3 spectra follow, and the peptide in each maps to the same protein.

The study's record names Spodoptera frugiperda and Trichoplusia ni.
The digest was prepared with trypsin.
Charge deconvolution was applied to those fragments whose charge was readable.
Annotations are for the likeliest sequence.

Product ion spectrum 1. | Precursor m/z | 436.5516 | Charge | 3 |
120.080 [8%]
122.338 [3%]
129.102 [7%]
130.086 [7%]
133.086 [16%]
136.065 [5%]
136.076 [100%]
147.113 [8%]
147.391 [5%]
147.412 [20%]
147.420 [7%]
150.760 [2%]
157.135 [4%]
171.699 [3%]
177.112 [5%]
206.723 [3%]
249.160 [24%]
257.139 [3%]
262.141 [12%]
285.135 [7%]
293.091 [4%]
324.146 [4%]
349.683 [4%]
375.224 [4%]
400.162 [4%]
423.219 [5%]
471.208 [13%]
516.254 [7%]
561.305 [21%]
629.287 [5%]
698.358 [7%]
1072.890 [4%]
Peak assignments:
  147.113 y_1
  262.141 y_2
  375.224 y_3
  561.305 y_4
  698.358 y_5
  349.683 y_5 2+
  423.219 y_6 2+
  516.254 y_8 2+
  129.102 y_1-H2O
  130.086 y_1-NH3
  249.160 a_2
  257.139 int. FH-CO
  285.135 int. FH
  324.146 int. HW
  400.162 int. DFH
  120.080 immonium F
  136.076 immonium Y
Candidates:
#1 YLADFHWLDK - 0.99

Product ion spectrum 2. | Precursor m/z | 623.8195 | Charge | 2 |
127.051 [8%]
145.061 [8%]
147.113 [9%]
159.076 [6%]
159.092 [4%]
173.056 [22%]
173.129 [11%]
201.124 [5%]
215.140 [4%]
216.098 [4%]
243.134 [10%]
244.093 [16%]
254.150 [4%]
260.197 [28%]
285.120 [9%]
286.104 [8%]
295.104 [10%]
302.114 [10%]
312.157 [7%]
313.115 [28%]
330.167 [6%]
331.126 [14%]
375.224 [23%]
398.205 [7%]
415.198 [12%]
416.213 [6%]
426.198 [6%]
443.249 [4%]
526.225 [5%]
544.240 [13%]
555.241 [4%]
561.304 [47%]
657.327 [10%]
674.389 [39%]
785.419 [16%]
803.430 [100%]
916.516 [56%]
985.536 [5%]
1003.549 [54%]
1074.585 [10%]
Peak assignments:
  147.113 y_1
  260.197 y_2
  375.224 y_3
  561.304 y_4
  674.389 y_5
  803.430 y_6
  916.516 y_7
  1003.549 y_8
  1074.585 y_9
  173.056 b_2
  244.093 b_3
  331.126 b_4
  785.419 y_6-H2O
  985.536 y_8-H2O
  313.115 b_4-H2O
  426.198 b_5-H2O
  555.241 b_6-H2O
  145.061 a_2
  216.098 a_3
  159.076 int. AS
  173.129 int. SI-CO
  201.124 int. SI
  215.140 int. IE-CO
  243.134 int. IE
  302.114 int. WD
  312.157 int. SIE-H2O
  330.167 int. SIE
  415.198 int. IWD
  443.249 int. SIEI
  544.240 int. EIWD
  159.092 immonium W
Candidates:
#1 GDASIEIWDLK - 0.99

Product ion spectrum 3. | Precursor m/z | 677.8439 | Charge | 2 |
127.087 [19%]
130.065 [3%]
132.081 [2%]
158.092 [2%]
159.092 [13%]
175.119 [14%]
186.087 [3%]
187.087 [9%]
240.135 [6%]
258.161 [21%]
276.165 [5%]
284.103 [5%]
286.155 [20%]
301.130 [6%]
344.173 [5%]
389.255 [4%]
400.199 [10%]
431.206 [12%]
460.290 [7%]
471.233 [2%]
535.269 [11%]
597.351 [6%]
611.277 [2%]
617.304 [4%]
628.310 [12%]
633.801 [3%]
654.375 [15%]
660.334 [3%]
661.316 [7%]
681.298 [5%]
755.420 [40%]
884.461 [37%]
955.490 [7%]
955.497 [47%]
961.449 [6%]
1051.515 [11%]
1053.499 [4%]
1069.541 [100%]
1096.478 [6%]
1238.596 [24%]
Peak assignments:
  175.119 y_1
  276.165 y_2
  389.255 y_3
  460.290 y_4
  597.351 y_5
  654.375 y_6
  755.420 y_7
  884.461 y_8
  955.497 y_9
  1069.541 y_10
  535.269 y_10 2+
  628.310 y_11 2+
  286.155 b_2
  400.199 b_3
  471.233 b_4
  158.092 y_1-NH3
  1051.515 y_10-H2O
  1238.596 y_11-NH3
  258.161 a_2
  186.087 int. NA
  301.130 int. WN
  159.092 immonium W
Candidates:
#1 VWNAETGHAITR - 0.99

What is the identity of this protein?
U3 small nucleolar RNA-associated protein 4 homolog (LOC113501228, A0A7E5WD50, Trichoplusia ni).

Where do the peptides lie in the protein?
GDASIEIWDLK (35-45), VWNAETGHAITR (168-179), YLADFHWLDK (669-678).

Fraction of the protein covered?
Coverage: 33 of 705 residues, 5%.